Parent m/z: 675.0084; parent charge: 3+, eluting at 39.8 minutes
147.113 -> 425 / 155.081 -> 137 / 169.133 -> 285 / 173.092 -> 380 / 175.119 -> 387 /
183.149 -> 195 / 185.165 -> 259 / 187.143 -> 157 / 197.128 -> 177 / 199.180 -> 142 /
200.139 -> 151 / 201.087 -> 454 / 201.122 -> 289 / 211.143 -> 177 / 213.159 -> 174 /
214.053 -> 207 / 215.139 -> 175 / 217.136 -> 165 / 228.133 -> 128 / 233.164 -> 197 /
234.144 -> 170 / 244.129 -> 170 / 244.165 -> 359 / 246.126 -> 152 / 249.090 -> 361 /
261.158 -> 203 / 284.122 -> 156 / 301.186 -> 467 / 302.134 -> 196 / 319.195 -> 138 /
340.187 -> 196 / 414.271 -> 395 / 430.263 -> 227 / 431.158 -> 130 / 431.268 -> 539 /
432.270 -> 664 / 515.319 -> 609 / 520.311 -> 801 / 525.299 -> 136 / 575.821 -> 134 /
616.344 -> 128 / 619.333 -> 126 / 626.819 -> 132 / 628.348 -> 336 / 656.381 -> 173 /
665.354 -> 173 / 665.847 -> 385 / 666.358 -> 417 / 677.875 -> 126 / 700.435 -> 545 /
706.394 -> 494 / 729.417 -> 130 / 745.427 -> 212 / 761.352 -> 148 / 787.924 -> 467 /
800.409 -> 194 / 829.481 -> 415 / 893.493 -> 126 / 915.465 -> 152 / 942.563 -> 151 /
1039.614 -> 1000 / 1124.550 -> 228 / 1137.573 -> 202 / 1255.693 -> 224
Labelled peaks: 147.113 y(1), 169.133 int. PV-CO, 173.092 a(2), 183.149 int. PL-CO, 197.128 int. PV, 200.139 y(2)-H2O, 201.087 b(2), 201.122 y(2)-NH3, 211.143 int. PL, 244.129 int. GVS, 249.090 int. TM(ox), 284.122 b(3)-H2O, 301.186 y(3)-H2O, 302.134 b(3), 319.195 y(3), 340.187 int. EPL, 431.158 b(4)-H2O, 515.319 y(5), 520.311 y(10)^2, 525.299 int. PLEGK, 575.821 y(11)-H2O^2, 628.348 y(12)^2, 677.875 y(13)^2, 700.435 y(7), 706.394 y(14)^2, 787.924 y(15)^2, 829.481 y(8), 942.563 y(9), 1039.614 y(10), 1255.693 y(12)
Suggested sequence: AETM(ox)YGVSEPLEGKPVTAK
ID confidence: 99%
Alternative assignments: nothing close
Modifications: oxidation on M4; Calculated mass: 2021.9980 Da; Backbone bonds with an ion: 13 of 18

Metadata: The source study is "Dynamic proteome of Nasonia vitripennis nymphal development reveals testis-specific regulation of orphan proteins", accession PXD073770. In terms of species, the sample is from Nasonia vitripennis. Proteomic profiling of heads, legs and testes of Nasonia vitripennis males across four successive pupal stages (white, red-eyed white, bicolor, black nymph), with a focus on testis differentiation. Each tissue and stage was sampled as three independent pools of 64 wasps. The protein sample was treated with trypsin for digestion. Measured on Q Exactive HF.